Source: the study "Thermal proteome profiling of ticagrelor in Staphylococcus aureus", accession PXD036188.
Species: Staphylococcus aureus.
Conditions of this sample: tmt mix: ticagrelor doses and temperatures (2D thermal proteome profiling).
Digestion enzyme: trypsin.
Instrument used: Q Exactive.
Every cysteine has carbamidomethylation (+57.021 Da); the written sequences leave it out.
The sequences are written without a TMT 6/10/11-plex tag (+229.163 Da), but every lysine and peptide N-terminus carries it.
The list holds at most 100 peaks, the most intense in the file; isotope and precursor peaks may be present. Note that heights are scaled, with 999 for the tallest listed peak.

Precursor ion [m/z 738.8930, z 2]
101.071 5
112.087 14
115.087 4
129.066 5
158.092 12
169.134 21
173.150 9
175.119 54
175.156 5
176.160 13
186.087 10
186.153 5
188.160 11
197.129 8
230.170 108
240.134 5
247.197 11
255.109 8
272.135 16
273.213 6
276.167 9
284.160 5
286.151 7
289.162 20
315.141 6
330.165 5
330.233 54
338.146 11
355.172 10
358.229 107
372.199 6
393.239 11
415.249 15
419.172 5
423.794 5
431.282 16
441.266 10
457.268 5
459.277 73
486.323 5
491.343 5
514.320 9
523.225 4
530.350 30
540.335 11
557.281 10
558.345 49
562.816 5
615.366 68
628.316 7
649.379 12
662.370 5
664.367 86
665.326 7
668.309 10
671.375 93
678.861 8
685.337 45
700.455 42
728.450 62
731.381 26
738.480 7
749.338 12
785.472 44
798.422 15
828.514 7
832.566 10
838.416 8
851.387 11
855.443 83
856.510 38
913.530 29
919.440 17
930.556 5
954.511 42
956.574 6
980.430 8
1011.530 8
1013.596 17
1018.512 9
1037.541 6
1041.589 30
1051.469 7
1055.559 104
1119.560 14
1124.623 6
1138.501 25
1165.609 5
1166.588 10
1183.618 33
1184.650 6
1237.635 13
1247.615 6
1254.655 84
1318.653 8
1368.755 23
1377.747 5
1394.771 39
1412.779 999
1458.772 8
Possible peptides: {"QTVGIGAGQM[+15.9949]NR": "99%"}
Calculated mass: 1475.7718 Da | Share of listed intensity explained: 42% | Protein match: Bifunctional purine biosynthesis protein PurH (purH, P67543) | Location: 405-416 | Species: Staphylococcus aureus | Observed mass: 1475.771 Da
Fragment assignments: 230.170 = tag ion | 358.229 = b1 | 1055.559 = y11-CH4SO | 855.443 = y9-CH4SO | 459.277 = b2 | 615.366 = b4 | 728.450 = b5 | 175.119 = y1 | 330.233 = a1 | 558.345 = b3 | 685.337 = y7-CH4SO | 785.472 = b6 | 700.455 = a5 | 954.511 = y10-CH4SO | 856.510 = b7 | 1041.589 = b9 | 530.350 = a3 | 913.530 = b8 | 289.162 = y2 | 1013.596 = a9 | 919.440 = y9 | 431.282 = a2 | 272.135 = y2-NH3 | 798.422 = y8-CH4SO | 1119.560 = y11 | 112.087 = imm R-NH3 | 158.092 = y1-NH3 | 749.338 = y7 | 540.335 = b3-H2O | 338.146 = y6-NH3++ | 441.266 = b2-H2O | 186.087 = int. GAG | 557.281 = y5-CH4SO | 1018.512 = y10 | 628.316 = y6-CH4SO | 828.514 = a7 | 372.199 = y3-CH4SO | 1124.623 = b10-CH4SO | 101.071 = imm Q | 419.172 = y3-NH3